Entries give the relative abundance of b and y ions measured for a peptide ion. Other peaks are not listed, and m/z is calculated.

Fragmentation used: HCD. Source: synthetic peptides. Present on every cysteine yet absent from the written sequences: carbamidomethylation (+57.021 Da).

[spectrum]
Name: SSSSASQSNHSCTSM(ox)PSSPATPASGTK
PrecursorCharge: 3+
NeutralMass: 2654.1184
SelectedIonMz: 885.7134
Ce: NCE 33
> 147.113 [15%] y1
> 560.304 [77%] y6
> 829.441 [67%] y9
> 916.473 [24%] y10
> 1003.505 [25%] y11
> 1100.558 [100%] y12

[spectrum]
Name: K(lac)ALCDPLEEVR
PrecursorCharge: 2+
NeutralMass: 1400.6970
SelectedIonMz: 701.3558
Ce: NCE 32
> 175.119 [24%] y1
> 272.160 [81%] b2
> 274.187 [16%] y2
> 371.708 [2%] y6(2+)
> 385.245 [65%] b3
> 403.230 [10%] y3
> 532.273 [11%] y4
> 564.766 [1%] b9(2+)
> 742.409 [100%] y6
> 857.436 [34%] y7
> 870.439 [1%] b7
> 999.482 [1%] b8
> 1017.467 [1%] y8

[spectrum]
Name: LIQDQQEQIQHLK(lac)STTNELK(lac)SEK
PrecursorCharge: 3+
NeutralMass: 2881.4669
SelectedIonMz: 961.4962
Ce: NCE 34
> 147.113 [43%] y1
> 227.175 [75%] b2
> 276.155 [18%] y2
> 355.234 [26%] b3
> 363.187 [96%] y3
> 563.304 [99%] y4
> 676.388 [47%] y5
> 805.430 [32%] y6
> 829.933 [32%] y13(2+)
> 919.473 [21%] y7
> 950.505 [22%] y15(2+)
> 983.479 [17%] b8
> 1020.521 [22%] y8
> 1079.055 [19%] y17(2+)
> 1096.563 [14%] b9
> 1121.568 [48%] y9
> 1208.600 [100%] y10
> 1264.627 [54%] y20(2+)
> 1328.657 [16%] y21(2+)
> 1408.717 [73%] y11
> 1521.801 [48%] y12
> 1658.859 [25%] y13

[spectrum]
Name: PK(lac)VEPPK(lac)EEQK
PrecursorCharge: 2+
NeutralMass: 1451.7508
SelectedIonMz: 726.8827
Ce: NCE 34
> 147.113 [11%] y1
> 298.176 [52%] b2
> 397.245 [25%] b3
> 404.214 [3%] y3
> 464.243 [4%] y7(2+)
> 526.287 [21%] b4
> 533.257 [4%] y4
> 623.340 [4%] b5
> 830.425 [10%] y6
> 927.478 [100%] y7
> 1049.551 [4%] b8
> 1056.521 [13%] y8
> 1155.589 [23%] y9
> 1178.594 [4%] b9
> 1355.705 [3%] y10

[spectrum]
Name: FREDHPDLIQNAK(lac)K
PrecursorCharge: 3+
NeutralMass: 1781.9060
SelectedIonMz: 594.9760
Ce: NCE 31
> 147.113 [60%] y1
> 330.687 [6%] y5(2+)
> 343.156 [13%] b5(2+)
> 347.229 [32%] y2
> 391.683 [2%] b6(2+)
> 418.266 [4%] y3
> 433.219 [1%] b3
> 449.196 [100%] b7(2+)
> 505.738 [61%] b8(2+)
> 532.309 [16%] y4
> 548.246 [35%] b4
> 549.811 [15%] y9(2+)
> 562.280 [5%] b9(2+)
> 618.341 [20%] y10(2+)
> 660.367 [38%] y5
> 683.331 [19%] b11(2+)
> 685.305 [96%] b5
> 718.849 [7%] b12(2+)
> 773.452 [17%] y6
> 782.358 [6%] b6
> 818.908 [5%] b13(2+)
> 886.536 [21%] y7
> 897.385 [4%] b7
> 1001.563 [23%] y8
> 1010.469 [6%] b8
> 1098.615 [7%] y9
> 1123.553 [5%] b9

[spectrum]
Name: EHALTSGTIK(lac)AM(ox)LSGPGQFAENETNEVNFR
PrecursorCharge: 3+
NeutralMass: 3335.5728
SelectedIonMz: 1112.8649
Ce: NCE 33
> 175.119 [69%] y1
> 226.119 [10%] b4(2+)
> 267.109 [52%] b2
> 322.187 [56%] y2
> 338.146 [71%] b3
> 436.230 [74%] y3
> 451.230 [27%] b4
> 535.299 [52%] y4
> 552.278 [16%] b5
> 664.341 [20%] y5
> 696.331 [12%] b7
> 778.384 [37%] y6
> 797.379 [30%] b8
> 876.403 [14%] y15(2+)
> 879.432 [85%] y7
> 910.463 [32%] b9
> 1008.474 [29%] y8
> 1110.579 [45%] b10
> 1114.008 [50%] y20(2+)
> 1122.517 [71%] y9
> 1181.616 [39%] b11
> 1251.560 [85%] y10
> 1322.597 [100%] y11
> 1328.651 [23%] b12
> 1469.666 [91%] y12
> 1751.798 [20%] y15
> 1895.852 [14%] y17

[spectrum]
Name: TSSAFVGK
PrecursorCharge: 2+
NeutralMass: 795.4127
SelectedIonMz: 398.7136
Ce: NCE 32
> 147.113 [16%] y1
> 189.087 [61%] b2
> 204.134 [58%] y2
> 225.639 [1%] y4(2+)
> 276.119 [2%] b3
> 303.203 [34%] y3
> 304.674 [1%] y6(2+)
> 348.190 [3%] y7(2+)
> 450.271 [31%] y4
> 521.308 [22%] y5
> 608.340 [100%] y6
> 695.372 [51%] y7

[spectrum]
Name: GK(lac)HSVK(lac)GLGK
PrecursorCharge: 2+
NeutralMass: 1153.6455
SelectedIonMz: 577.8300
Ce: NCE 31
> 147.113 [66%] y1
> 204.134 [75%] y2
> 258.145 [61%] b2
> 317.218 [9%] y3
> 374.240 [11%] y4
> 391.214 [3%] b6(2+)
> 395.204 [19%] b3
> 449.261 [100%] y8(2+)
> 482.236 [11%] b4
> 549.319 [14%] y9(2+)
> 574.356 [18%] y5
> 581.304 [15%] b5
> 673.424 [32%] y6
> 760.456 [55%] y7
> 781.420 [15%] b6
> 838.442 [1%] b7
> 897.515 [56%] y8
> 951.526 [13%] b8
> 1008.547 [7%] b9

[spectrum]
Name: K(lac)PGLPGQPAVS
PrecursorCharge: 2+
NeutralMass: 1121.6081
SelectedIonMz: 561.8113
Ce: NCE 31
> 106.050 [5%] y1
> 205.118 [15%] y2
> 276.155 [4%] y3
> 283.171 [3%] b5(2+)
> 298.176 [4%] b2
> 311.682 [4%] b6(2+)
> 355.198 [10%] b3
> 373.208 [18%] y4
> 375.711 [16%] b7(2+)
> 424.237 [18%] b8(2+)
> 459.756 [1%] b9(2+)
> 468.282 [28%] b4
> 565.334 [3%] b5
> 622.356 [13%] b6
> 655.341 [10%] y7
> 750.414 [100%] b7
> 825.446 [3%] y9
> 847.467 [1%] b8
> 918.504 [27%] b9
> 922.499 [1%] y10
> 1017.573 [2%] b10

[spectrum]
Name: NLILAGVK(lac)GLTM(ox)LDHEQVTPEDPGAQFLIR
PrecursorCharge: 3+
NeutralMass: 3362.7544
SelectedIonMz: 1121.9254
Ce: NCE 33
> 175.119 [10%] y1
> 228.134 [33%] b2
> 288.203 [2%] y2
> 341.218 [44%] b3
> 401.287 [2%] y3
> 451.266 [2%] y8(2+)
> 454.302 [8%] b4
> 525.340 [3%] b5
> 548.355 [2%] y4
> 582.361 [2%] b6
> 621.828 [1%] y11(2+)
> 672.351 [1%] y12(2+)
> 676.414 [1%] y5
> 681.429 [2%] b7
> 747.451 [1%] y6
> 804.473 [2%] y7
> 881.545 [1%] b8
> 901.525 [100%] y8
> 918.966 [3%] y16(2+)
> 938.567 [1%] b9
> 976.479 [1%] y17(2+)
> 1016.552 [7%] y9
> 1106.539 [1%] y19(2+)
> 1145.595 [2%] y10
> 1157.063 [1%] y20(2+)
> 1242.115 [6%] y22(2+)
> 1242.648 [33%] y11
> 1342.173 [2%] y23(2+)
> 1343.695 [16%] y12
> 1344.681 [8%] b25(2+)
> 1391.708 [2%] y24(2+)
> 1420.218 [5%] y25(2+)
> 1442.764 [5%] y13
> 1455.737 [1%] y26(2+)
> 1512.279 [3%] y27(2+)
> 1570.822 [4%] y14
> 1699.865 [3%] y15
> 1836.924 [3%] y16
> 1951.951 [2%] y17

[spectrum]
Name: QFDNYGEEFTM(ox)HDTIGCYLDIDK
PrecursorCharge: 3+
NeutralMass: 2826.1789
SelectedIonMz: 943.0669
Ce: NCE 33
> 147.113 [57%] y1
> 262.140 [100%] y2
> 276.134 [18%] b2
> 375.224 [63%] y3
> 490.251 [64%] y4
> 603.335 [29%] y5
> 766.398 [24%] y6